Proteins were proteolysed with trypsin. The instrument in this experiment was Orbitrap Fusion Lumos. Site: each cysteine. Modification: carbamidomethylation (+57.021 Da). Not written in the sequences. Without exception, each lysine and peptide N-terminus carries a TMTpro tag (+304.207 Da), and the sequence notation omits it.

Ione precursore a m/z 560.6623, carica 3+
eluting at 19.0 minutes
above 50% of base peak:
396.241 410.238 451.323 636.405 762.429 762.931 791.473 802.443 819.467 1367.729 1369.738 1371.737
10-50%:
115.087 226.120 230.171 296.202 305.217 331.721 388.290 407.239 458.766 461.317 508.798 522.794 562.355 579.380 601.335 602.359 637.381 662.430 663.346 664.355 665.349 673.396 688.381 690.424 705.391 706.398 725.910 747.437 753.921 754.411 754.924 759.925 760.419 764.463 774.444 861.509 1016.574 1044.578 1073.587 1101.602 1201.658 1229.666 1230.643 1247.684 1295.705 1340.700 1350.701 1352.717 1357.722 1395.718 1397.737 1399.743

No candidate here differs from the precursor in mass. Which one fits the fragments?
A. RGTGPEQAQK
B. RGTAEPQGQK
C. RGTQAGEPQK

Choice B, RGTAEPQGQK.

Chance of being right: 0.99
Peak identities: y1 (451.323), y2 (579.380), y3 (636.405), y4 (764.463), y5 (861.509), b1 (461.317), b4 (690.424), b5 (819.467), b5^2 (410.238), b6^2 (458.766), b7 (1044.578), b7^2 (522.794), b8 (1101.602), b9 (1229.666), y2-NH3 (562.355), y4-NH3 (747.437), y9-H2O (1201.658), y9-H2O^2 (601.335), b3-NH3 (602.359), b4-NH3 (673.396), b5-NH3 (802.443), a4 (662.430), a5 (791.473), whole tag (305.217)